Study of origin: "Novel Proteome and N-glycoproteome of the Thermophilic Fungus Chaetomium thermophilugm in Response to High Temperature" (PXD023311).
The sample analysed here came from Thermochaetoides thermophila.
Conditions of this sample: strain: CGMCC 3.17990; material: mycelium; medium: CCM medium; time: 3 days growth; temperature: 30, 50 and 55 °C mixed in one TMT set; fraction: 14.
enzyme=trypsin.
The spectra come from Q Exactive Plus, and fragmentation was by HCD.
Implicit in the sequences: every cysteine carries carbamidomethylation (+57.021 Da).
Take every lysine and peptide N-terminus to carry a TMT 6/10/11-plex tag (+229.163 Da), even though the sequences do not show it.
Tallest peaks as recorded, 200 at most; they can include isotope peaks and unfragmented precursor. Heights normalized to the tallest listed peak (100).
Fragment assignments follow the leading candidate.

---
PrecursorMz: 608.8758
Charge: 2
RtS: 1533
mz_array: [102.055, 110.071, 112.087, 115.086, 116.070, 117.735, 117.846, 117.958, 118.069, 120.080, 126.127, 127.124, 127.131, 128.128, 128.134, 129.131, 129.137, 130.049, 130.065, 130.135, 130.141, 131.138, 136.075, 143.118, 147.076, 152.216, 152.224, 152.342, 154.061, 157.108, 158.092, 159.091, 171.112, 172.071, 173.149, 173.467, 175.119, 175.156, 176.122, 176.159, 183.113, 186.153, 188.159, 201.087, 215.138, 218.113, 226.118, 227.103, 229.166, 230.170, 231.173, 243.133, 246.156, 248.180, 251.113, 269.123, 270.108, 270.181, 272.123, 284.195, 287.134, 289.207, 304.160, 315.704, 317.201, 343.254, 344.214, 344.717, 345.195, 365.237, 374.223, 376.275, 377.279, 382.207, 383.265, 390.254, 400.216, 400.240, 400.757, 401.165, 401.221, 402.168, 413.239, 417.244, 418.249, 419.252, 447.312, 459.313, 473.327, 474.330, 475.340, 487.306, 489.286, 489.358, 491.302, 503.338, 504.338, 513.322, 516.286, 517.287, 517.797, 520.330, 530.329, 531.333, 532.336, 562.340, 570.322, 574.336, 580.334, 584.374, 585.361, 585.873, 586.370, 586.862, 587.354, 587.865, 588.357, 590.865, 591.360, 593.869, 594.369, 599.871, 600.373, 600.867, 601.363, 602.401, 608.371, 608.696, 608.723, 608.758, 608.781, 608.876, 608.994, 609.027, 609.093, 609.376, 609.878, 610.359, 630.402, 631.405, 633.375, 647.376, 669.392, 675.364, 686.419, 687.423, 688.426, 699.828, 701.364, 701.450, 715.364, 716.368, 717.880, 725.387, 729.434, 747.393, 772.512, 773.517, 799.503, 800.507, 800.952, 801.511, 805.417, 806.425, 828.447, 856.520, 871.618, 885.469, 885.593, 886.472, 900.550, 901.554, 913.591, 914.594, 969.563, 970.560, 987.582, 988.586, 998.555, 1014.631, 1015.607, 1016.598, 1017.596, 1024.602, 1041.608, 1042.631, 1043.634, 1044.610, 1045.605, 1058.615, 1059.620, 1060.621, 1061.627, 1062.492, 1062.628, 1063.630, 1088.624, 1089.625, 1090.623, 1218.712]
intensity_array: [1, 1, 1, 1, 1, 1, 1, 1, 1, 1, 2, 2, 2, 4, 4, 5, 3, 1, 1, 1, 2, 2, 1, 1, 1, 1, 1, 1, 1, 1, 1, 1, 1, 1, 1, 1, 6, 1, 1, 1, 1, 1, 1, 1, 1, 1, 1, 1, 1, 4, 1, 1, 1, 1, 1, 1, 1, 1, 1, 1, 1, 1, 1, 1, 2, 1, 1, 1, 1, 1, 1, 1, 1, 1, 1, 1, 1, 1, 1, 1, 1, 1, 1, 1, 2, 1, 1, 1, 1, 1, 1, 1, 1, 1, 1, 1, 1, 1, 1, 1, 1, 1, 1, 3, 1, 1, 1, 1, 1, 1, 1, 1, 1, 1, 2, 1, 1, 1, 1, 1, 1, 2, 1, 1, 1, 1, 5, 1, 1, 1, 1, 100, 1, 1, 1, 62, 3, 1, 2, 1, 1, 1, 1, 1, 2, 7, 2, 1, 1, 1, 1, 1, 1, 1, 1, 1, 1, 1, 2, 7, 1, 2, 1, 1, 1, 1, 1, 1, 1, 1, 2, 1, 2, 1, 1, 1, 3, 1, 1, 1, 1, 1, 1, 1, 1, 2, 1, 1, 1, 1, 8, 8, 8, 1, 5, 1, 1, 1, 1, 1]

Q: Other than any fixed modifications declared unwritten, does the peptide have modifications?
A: Nope.

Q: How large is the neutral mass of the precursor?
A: With 1.00728 as the proton mass, (m/z − 1.00728) × 2 = 1215.737 Da.

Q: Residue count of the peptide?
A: The peptide has 9 residues.

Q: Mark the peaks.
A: y1 = 175.119; y2 = 304.160; y3 = 417.244; y4 = 530.329; y5 = 587.354; y6 = 686.419; y7 = 799.503; y8 = 900.550; b1 = 317.201; b2 = 418.249; b3 = 531.333; b4 = 630.402; b5 = 687.423; b6 = 800.507; b7 = 913.591; b8 = 1042.631; y1-18 = 157.108; y1-17 = 158.092; y2-17 = 287.134; y3-17 = 400.216; y5-17 = 570.322; y6-17 = 669.392; b2-18 = 400.240; b3-18 = 513.322; a1 = 289.207; a2 = 390.254; a3 = 503.338; a6 = 772.512; a7 = 885.593; a8 = 1014.631; parent-18^2+ = 599.871; parent^2+ = 608.876; int GL-28 = 143.118; int GL = 171.112; int TI = 215.138; int IE = 243.133; int IVG = 270.181; int GLI = 284.195; int IVGL = 383.265; int GLIE = 413.239; Imm-E = 102.055; Imm-R-17 = 112.087; tag ion = 230.170; reporter = 126.127; reporter = 127.124; reporter = 127.131; reporter = 128.128; reporter = 128.134; reporter = 129.131; reporter = 129.137; reporter = 130.135; reporter = 130.141; reporter = 131.138; y1 iso1 = 176.122; tag ion iso1 = 231.173; b2 iso1 = 419.252; a3 iso1 = 504.338; b3 iso1 = 532.336; y5 iso1 = 588.357; parent-18^2+ iso1 = 600.373; b4 iso1 = 631.405; b5 iso1 = 688.426; a6 iso1 = 773.517; b6 iso1 = 801.511; y8 iso1 = 901.554; b7 iso1 = 914.594; b8 iso1 = 1043.634

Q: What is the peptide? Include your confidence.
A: STIVGLIER
Confidence: 99%
Not ruled out: nothing close

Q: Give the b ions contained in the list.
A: b1, b2, b3, b4, b5, b6, b7 and b8.